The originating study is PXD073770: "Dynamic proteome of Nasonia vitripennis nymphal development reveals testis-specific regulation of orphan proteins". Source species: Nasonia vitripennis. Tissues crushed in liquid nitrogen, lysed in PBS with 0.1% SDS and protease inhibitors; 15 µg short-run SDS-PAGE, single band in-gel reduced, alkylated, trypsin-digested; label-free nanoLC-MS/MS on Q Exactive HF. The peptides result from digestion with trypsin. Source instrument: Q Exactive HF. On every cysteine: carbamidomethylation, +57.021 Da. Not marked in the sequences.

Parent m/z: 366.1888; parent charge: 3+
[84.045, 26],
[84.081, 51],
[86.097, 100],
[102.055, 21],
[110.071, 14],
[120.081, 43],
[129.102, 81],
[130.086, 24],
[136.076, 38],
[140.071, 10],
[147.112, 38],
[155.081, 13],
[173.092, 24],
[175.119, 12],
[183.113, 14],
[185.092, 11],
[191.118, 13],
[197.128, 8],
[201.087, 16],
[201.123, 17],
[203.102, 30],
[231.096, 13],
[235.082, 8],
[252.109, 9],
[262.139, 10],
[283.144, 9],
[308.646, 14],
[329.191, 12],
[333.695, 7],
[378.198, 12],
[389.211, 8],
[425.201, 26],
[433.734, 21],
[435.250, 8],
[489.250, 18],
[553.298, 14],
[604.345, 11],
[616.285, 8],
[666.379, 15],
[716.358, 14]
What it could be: {"TEAELKYDK": "99%"}
Explained intensity: 69%
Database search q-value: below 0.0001
Protein's organism: Nasonia vitripennis
Peak annotations: imm(L/I) at 86.097 | y1-H2O at 129.102 | imm(K-NH3) at 84.081 | y1 at 147.112 | imm(Y) at 136.076 | a2 at 203.102 | imm(E-H2O) at 84.045 | y3 at 425.201 | int EA-CO at 173.092 | y1-NH3 at 130.086 | imm(E) at 102.055 | y7²⁺ at 433.734 | y8-H2O²⁺ at 489.250 | int EA at 201.087 | y5 at 666.379 | y4 at 553.298 | b2 at 231.096 | y2 at 262.139 | y6-H2O²⁺ at 389.211 | y5²⁺ at 333.695